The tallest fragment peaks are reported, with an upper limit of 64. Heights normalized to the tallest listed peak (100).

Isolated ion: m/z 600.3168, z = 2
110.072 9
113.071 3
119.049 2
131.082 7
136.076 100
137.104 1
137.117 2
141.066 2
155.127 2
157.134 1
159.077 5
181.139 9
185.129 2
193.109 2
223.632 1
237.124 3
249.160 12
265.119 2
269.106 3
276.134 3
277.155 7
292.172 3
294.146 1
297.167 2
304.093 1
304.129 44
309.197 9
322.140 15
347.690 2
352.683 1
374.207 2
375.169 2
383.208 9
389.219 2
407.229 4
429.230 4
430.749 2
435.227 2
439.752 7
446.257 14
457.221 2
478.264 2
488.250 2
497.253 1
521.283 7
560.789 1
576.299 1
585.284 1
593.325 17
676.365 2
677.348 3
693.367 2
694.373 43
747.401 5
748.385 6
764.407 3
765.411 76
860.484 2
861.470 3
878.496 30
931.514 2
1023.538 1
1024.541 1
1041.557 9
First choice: GTYLATFHQR(+6.02) (prob. 0.99)
Elemental formula: C48[13C]6H80N16O15
Monoisotopic mass: 1198.6190 Da
Matched intensity: 93%
Backbone bonds with an ion: 8 of 9
Species: Homo sapiens
Neutral mass: 1198.619 Da
Order taken from the database: G1-T2
Fragment ions:
181.139  y1
309.197  y2
446.257  y3
593.325  y4
694.373  y5
347.690  y5(2+)
765.411  y6
383.208  y6(2+)
878.496  y7
439.752  y7(2+)
1041.557  y8
521.283  y8(2+)
159.077  b2
322.140  b3
435.227  b4
292.172  y2-NH3
429.230  y3-NH3
576.299  y4-NH3
676.365  y5-H2O
677.348  y5-NH3
747.401  y6-H2O
748.385  y6-NH3
374.207  y6-H2O(2+)
860.484  y7-H2O
861.470  y7-NH3
430.749  y7-H2O(2+)
1023.538  y8-H2O
141.066  b2-H2O
304.129  b3-H2O
488.250  b5-H2O
131.082  a2
294.146  a3
407.229  a4
157.134  internal LA-CO
185.129  internal LA
237.124  internal TY-CO
249.160  internal YL-CO
265.119  internal TY
277.155  internal YL
457.221  internal ATFH
110.072  imm. H
136.076  imm. Y
1024.541  y8-H2O+i

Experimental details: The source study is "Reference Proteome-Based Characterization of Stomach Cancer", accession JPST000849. The origin of the sample is Homo sapiens. Sample conditions: strain: SNU-1; material: cells; health: stomach cancer; fraction: fraction 7. The digesting enzyme was trypsin. Peptides were fragmented with HCD and the spectra were recorded on Q Exactive.